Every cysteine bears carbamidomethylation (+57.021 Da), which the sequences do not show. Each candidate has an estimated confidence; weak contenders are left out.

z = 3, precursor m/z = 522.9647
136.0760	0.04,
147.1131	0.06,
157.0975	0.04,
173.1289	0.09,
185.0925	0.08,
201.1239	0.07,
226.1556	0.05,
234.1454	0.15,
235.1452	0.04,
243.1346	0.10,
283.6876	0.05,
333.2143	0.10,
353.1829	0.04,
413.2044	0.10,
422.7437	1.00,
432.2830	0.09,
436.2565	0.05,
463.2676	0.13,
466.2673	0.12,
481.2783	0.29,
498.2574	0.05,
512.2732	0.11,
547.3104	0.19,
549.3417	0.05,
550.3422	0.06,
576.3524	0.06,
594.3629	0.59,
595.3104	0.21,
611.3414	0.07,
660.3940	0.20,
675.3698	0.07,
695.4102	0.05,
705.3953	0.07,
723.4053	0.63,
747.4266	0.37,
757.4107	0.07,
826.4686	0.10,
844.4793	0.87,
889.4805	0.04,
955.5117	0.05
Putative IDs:
* KPPASLEPSLDVVSK - 99%
Error: +3.7 ppm
Matched intensity: 93%
Cleavages seen: 11 of 14
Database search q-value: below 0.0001
Precursor neutral mass: 1565.872 Da
Order taken from the database: K1-P2, P3-S5
Assignments: y1 at 147.1131, PS-28 internal at 157.0975, SL-28 internal at 173.1289, PS internal at 185.0925, SL internal at 201.1239, b2 at 226.1556, y2 at 234.1454, LE internal at 243.1346, y3 at 333.2143, PPAS internal at 353.1829, PSLD internal at 413.2044, y8^2 at 422.7437, y4 at 432.2830, b5-18 at 463.2676, PPASL internal at 466.2673, b5 at 481.2783, PASLE internal at 498.2574, PSLDV internal at 512.2732, y5 at 547.3104, b6-18 at 576.3524, b6 at 594.3629, PPASLE internal at 595.3104, PSLDVV internal at 611.3414, y6 at 660.3940, a7 at 695.4102, b7-18 at 705.3953, b7 at 723.4053, y7 at 747.4266, y8-18 at 826.4686, y8 at 844.4793, b9-18 at 889.4805, y9-18 at 955.5117

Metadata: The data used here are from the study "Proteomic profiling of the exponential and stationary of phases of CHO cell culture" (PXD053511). Taxonomy: Cricetulus griseus. Recorded for this sample: strain: CHO-K1GS (non-antibody producing); material: cell pellet; medium: CD FortiCHO with 4 mM L-glutamine; treatment: cycloheximide before harvest; dose: 100 µg/ml for 5 min; time: 96 h (exponential phase). Proteins were proteolysed with trypsin. Instrument used: Orbitrap Eclipse. Fragmentation used: HCD.